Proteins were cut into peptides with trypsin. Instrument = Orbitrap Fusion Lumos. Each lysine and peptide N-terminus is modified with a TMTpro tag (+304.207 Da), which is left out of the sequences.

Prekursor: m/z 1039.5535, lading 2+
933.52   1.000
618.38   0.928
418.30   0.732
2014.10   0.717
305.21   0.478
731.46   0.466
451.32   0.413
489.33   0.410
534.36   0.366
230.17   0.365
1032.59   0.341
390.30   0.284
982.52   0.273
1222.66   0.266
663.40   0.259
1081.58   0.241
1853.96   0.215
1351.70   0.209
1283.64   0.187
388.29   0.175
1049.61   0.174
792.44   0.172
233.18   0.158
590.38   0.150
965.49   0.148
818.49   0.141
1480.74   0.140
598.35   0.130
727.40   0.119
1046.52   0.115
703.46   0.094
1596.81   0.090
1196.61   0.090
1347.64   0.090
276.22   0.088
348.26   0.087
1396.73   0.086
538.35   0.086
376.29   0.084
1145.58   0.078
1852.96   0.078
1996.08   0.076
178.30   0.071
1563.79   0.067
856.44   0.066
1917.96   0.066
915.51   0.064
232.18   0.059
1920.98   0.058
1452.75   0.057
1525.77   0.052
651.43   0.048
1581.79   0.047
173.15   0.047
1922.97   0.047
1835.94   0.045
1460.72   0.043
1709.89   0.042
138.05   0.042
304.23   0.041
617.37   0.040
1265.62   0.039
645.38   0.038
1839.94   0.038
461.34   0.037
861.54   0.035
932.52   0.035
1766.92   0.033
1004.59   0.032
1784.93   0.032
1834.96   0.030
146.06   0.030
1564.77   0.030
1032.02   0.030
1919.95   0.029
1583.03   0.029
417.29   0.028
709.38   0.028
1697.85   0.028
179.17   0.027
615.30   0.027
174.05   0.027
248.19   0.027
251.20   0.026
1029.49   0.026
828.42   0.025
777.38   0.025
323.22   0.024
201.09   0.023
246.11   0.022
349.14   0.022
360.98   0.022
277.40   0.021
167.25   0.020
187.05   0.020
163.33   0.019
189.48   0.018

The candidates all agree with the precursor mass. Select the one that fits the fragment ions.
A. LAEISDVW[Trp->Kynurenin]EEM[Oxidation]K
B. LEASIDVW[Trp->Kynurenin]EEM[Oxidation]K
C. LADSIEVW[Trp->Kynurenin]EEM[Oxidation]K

LAEISDVW[Trp->Kynurenin]EEM[Oxidation]K (A). Matched b and y ions stand at 18 for A, 15 for B and 13 for C.

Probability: 90%
What each peak is:
y1	451.32
y2	598.35
y3	727.40
y4	856.44
y5	1046.52
y6	1145.58
y8	1347.64
y9	1460.72
b1	418.30
b2	489.33
b3	618.38
b4	731.46
b5	818.49
b6	933.52
b7	1032.59
b8	1222.66
b9	1351.70
b10	1480.74
y2-CH4SO	534.36
y3-CH4SO	663.40
y3-H2O	709.38
y4-CH4SO	792.44
y5-CH4SO	982.52
y5-NH3	1029.49
y6-CH4SO	1081.58
y7-CH4SO	1196.61
y8-CH4SO	1283.64
y9-CH4SO	1396.73
y10-CH4SO	1525.77
y11-CH4SO	1596.81
b6-H2O	915.51
b11-CH4SO	1563.79
a1	390.30
a2	461.34
a3	590.38
a4	703.46
a7	1004.59
a10	1452.75
internal AE	201.09
whole tag	305.21